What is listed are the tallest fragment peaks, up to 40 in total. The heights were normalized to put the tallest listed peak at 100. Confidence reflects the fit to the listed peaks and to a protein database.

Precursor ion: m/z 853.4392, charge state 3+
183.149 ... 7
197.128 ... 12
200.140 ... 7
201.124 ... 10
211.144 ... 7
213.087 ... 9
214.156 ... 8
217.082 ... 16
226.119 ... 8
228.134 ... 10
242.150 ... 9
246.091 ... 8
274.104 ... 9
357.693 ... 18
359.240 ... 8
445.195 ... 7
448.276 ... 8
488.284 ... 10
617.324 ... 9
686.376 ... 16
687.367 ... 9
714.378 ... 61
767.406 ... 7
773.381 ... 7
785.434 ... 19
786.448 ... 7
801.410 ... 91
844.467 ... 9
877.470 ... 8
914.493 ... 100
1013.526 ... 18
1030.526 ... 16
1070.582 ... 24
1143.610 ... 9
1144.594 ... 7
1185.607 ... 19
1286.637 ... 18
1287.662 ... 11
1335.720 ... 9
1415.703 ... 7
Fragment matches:
ion	m/z
int NI-CO	200.140
int IS	201.124
b2	217.082
int NI	228.134
int MN	246.091
int TDG	274.104
y6^2+	357.693
y3	359.240
b4	445.195
y4	488.284
y5	617.324
b6	686.376
y6	714.378
b14^2+	773.381
b7	785.434
y7	801.410
y8	914.493
b9	1030.526
y10	1070.582
b10	1143.610
y11	1185.607
y13	1415.703
Best match: TDLDKLVMNIETDGVISPEEAIR [very strong]
Mods: none
Calculated mass: 2557.2945 Da
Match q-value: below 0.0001
Taxon: Cupriavidus metallidurans
Precursor neutral mass: 2557.296 Da

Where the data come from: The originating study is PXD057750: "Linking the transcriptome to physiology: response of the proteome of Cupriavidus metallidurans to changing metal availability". Sample: Cupriavidus metallidurans CH34. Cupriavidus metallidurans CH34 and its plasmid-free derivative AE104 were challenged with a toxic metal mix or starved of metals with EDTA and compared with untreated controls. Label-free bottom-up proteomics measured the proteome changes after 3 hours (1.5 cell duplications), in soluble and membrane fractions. Conditions of this sample: medium: Tris-buffered mineral salt medium with sodium gluconate. Proteolytic enzyme: trypsin. These are HCD spectra acquired on Orbitrap Exploris 480.